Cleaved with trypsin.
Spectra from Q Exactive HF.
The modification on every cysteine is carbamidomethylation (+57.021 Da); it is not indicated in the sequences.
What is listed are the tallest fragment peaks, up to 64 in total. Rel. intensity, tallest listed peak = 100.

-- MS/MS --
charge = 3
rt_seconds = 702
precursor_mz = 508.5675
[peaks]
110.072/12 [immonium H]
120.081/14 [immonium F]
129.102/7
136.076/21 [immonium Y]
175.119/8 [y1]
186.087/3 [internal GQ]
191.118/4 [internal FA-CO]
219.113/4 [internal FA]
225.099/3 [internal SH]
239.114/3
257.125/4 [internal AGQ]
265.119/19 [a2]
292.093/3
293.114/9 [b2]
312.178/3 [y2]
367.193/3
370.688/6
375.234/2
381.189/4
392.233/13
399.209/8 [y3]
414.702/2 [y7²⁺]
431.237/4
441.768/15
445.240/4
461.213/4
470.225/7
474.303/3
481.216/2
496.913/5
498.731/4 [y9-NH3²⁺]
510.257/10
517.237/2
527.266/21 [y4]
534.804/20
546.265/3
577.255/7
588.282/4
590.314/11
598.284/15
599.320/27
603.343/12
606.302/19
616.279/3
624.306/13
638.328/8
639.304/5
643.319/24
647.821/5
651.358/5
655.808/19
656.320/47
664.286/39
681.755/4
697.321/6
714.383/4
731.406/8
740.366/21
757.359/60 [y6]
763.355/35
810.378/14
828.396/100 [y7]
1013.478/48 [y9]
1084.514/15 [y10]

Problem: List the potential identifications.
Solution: {"YEFAGQATEQSHR": "99%"}

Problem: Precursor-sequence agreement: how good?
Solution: The theoretical m/z is 508.5673, which gives an error of +0.4 ppm.